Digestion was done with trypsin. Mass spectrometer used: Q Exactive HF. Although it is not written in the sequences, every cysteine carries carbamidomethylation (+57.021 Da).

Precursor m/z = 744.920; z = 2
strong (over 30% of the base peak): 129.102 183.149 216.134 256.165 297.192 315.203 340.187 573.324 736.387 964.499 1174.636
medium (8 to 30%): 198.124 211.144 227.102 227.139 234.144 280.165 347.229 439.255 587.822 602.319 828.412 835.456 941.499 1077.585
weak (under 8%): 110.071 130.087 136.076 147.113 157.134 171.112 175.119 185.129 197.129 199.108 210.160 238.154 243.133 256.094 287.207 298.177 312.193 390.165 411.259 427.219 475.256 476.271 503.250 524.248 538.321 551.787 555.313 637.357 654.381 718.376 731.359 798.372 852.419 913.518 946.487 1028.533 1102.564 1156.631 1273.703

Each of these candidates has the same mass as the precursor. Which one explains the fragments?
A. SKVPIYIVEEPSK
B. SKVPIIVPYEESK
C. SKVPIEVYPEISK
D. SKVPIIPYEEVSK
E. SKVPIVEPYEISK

The answer is SKVPIEVYPEISK, option C.

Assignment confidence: 0.99
Peak annotations:
- y1-H2O+, 129.102
- y1-NH3+, 130.087
- Imm-Y, 136.076
- y1+, 147.113
- PI-CO internal, 183.149
- VP internal, 197.129
- b2-H2O+, 198.124
- b2-NH3+, 199.108
- PI internal, 211.144
- b2+, 216.134
- PE internal, 227.102
- y2+, 234.144
- IE internal, 243.133
- a3+, 287.207
- b3-H2O+, 297.192
- b3-NH3+, 298.177
- b3+, 315.203
- PIE internal, 340.187
- y3+, 347.229
- YPE internal, 390.165
- PEIS internal, 427.219
- VPIE internal, 439.255
- y4+, 476.271
- YPEI internal, 503.250
- y5-H2O+, 555.313
- y5+, 573.324
- y10++, 587.822
- PIEVY internal, 602.319
- y11++, 637.357
- b6+, 654.381
- y6-H2O+, 718.376
- y6+, 736.387
- y7+, 835.456
- y8-H2O+, 946.487
- y8+, 964.499
- y9+, 1077.585
- y10-H2O+, 1156.631
- y10+, 1174.636
- y11+, 1273.703